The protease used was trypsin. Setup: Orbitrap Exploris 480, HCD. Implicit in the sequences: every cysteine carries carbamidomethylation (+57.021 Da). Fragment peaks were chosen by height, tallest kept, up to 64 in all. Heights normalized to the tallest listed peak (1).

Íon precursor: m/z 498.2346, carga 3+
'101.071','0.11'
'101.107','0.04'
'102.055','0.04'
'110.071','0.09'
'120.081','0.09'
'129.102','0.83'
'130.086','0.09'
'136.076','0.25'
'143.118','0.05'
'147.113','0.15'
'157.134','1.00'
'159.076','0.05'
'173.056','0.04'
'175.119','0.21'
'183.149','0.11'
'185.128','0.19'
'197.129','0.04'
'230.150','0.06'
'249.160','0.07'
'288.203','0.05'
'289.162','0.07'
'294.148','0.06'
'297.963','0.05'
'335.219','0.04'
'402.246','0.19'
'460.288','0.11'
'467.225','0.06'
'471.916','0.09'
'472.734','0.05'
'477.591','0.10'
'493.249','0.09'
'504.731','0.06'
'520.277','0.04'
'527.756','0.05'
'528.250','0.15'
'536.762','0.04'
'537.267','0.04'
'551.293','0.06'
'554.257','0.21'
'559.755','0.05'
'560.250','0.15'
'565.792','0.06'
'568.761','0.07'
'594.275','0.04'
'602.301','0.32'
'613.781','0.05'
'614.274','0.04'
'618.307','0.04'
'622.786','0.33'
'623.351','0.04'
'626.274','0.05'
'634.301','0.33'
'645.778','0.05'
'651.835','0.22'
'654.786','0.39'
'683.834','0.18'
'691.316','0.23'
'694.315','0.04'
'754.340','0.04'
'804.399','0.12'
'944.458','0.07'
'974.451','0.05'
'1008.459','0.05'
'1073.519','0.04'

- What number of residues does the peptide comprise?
  13 residues.

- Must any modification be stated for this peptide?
  Reportable modification: yes; oxidation on M7.

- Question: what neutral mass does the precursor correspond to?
  Taking the proton mass 1.00728 off the m/z and then multiplying by 3 gives 1491.682 Da.

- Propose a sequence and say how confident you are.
  AIGDQGM[+15.9949]LHSYER, 99%

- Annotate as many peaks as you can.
  immonium Q 101.071, immonium E 102.055, immonium H 110.071, immonium Y 136.076, a2 157.134, y1 175.119, b2 185.128, y3 467.225, y8-CH4SO 2+ 472.734, y8 2+ 504.731, y9-CH4SO 2+ 536.762, y9-CH4SO 2+ isotope 537.267, y4 554.257, y9-H2O 2+ 559.755, y9-NH3 2+ 560.250, y9 2+ 568.761, y10-CH4SO 2+ 594.275, y11-CH4SO 2+ 622.786, y10 2+ 626.274, y11-H2O 2+ 645.778, y11 2+ 654.786, y5 691.316, y6 804.399, y8-CH4SO 944.458, y8 1008.459